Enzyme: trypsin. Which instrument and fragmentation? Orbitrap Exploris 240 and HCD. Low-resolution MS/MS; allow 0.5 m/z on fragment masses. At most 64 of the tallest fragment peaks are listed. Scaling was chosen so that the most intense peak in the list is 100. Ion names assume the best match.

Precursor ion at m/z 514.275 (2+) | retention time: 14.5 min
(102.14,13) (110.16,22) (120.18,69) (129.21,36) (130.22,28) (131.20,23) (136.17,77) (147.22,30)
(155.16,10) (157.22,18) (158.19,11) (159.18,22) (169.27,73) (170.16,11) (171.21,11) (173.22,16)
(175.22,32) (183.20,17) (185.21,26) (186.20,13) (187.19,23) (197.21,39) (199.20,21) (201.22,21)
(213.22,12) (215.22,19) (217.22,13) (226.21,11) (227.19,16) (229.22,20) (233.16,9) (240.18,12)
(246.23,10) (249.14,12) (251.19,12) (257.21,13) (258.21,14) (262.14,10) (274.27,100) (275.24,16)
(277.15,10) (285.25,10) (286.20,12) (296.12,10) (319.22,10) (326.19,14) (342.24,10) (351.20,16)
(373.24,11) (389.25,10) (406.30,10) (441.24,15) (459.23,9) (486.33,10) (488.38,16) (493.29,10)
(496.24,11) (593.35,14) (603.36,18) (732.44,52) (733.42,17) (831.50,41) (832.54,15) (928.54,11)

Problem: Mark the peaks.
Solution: 175.22 y1 | 274.27 y2 | 389.25 y3 | 488.38 y4 | 603.36 y5 | 732.44 y6 | 831.50 y7 | 928.54 y8 | 197.21 b2 | 296.12 b3 | 157.22 y1-H2O | 257.21 y2-NH3 | 169.27 a2 | 733.42 y6 iso1 | 832.54 y7 iso1

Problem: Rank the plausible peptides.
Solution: VPVEDVDVR - 0.99

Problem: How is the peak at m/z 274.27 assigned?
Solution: The peak at m/z 274.27 is the ion y2, which here means the last 2 residues (VR), charge 1+.